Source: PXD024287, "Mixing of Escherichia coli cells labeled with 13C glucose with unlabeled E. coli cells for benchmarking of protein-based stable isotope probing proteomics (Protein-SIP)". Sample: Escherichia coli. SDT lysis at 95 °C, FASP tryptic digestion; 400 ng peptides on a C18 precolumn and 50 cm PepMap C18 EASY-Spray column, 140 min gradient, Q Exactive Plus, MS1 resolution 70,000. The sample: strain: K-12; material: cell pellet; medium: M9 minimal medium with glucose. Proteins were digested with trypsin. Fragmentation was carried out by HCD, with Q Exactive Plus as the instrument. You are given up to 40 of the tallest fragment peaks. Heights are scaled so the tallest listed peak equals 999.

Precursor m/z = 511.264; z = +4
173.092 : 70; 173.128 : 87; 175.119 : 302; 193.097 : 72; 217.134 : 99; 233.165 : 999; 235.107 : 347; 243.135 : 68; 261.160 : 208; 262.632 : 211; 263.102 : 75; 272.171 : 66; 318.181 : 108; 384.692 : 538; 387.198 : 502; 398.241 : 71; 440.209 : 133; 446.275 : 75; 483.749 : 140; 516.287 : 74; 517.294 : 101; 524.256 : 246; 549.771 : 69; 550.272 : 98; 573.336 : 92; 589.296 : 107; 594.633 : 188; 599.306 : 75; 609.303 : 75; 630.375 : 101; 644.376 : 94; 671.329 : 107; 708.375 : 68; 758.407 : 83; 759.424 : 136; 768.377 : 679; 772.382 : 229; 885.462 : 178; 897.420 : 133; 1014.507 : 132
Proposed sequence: FLGVGEKTEALEPFHPDR
Certainty: 90%
From protein: Signal recognition particle protein (ffh, P0AGD9) | Residues the ladder does not order: F1-L2, V4-L11, P16-D17
Assignments: 175.119 [y1], 233.165 [a2], 243.135 [int(LE)], 261.160 [b2], 262.632 [y4²⁺], 318.181 [b3], 384.692 [y6²⁺], 387.198 [y3], 440.209 [y7-H2O²⁺], 524.256 [y4], 594.633 [y16³⁺], 671.329 [y5], 768.377 [y6], 897.420 [y7]